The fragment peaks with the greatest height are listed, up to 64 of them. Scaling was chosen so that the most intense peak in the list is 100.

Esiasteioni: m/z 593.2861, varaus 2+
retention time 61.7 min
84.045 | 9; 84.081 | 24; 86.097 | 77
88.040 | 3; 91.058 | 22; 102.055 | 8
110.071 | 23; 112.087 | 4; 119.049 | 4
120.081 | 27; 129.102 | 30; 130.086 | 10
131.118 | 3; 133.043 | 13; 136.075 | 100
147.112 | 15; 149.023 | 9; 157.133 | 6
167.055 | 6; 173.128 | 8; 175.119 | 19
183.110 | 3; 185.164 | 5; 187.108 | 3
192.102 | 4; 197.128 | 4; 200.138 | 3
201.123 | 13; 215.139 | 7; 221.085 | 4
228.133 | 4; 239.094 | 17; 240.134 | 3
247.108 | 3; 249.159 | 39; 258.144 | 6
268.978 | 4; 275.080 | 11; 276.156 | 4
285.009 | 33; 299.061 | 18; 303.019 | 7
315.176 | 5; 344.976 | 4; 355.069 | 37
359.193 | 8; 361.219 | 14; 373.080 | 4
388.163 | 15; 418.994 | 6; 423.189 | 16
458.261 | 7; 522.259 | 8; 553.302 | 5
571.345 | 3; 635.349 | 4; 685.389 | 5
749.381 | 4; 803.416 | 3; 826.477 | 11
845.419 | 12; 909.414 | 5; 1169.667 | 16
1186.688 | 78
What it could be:
#1 YLC[+57.0215]NLVM[+15.9949]EK, 0.99
Formula: C51H84N12O16S2
Calculated monoisotopic mass: 1184.5570 Da
Backbone bonds with an ion: 7 of 8
From protein: Glutamine synthetase (G4V9E4)
Protein positions: 117-125
Order not shown by the fragments: Y1-L2
Marked peaks:
84.045: imm E-18
84.081: imm K-17
86.097: imm L/I
102.055: imm E
129.102: y1-18
130.086: y1-17
133.043: imm C(cam)
136.075: imm Y
147.112: y1
249.159: a2
258.144: y2-18
276.156: y2
359.193: y3-64
388.163: LC[+57.0215]N internal
423.189: y3
458.261: y4-64
522.259: y4
571.345: y5-64
635.349: y5
685.389: y6-64
749.381: y6
845.419: y7-64
909.414: y7

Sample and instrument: Organism of origin: Schistosoma mansoni. Sample conditions: material: male posterior third (back end); time: adult, 45 days after mouse infection; sex: male. The peptides come from proteins digested with trypsin.